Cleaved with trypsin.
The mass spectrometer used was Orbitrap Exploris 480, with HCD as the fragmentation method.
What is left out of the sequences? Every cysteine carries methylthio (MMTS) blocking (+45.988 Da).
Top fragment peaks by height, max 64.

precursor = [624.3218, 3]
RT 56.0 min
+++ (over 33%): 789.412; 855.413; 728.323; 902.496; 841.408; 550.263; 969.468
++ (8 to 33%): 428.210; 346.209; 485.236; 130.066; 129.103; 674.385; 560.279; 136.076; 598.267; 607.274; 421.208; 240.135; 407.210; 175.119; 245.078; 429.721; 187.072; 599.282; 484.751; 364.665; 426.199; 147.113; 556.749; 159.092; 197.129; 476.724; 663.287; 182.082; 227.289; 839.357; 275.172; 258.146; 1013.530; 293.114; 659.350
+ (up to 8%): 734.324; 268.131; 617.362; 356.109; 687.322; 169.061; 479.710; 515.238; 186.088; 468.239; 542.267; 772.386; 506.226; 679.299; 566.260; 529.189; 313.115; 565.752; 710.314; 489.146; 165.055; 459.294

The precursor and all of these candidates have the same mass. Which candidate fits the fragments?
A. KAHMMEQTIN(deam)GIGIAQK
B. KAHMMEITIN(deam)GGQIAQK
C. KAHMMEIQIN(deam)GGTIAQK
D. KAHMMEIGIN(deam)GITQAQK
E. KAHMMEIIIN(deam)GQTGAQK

C fits best.

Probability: 99%
Peak annotations: y1+ +K at 147.113 | y2+ +Q at 275.172 | y3+ +A at 346.209 | y4+ +I at 459.294 | y6+ +GT at 617.362 | y7+ +G at 674.385 | y8+ +N(deam) at 789.412 | y9+ +I at 902.496 | b4+ at 468.239 | b5+ +M at 599.282 | b6+ +E at 728.323 | b6++ at 364.665 | b7+ +I at 841.408 | b7++ at 421.208 | b8+ +Q at 969.468 | b8++ at 485.236 | y1-H2O+ at 129.103 | y2-NH3+ at 258.146 | y8-NH3+ at 772.386 | y10-NH3+ at 1013.530 | b6-H2O+ at 710.314 | b8-NH3++ at 476.724 | int. HMME at 529.189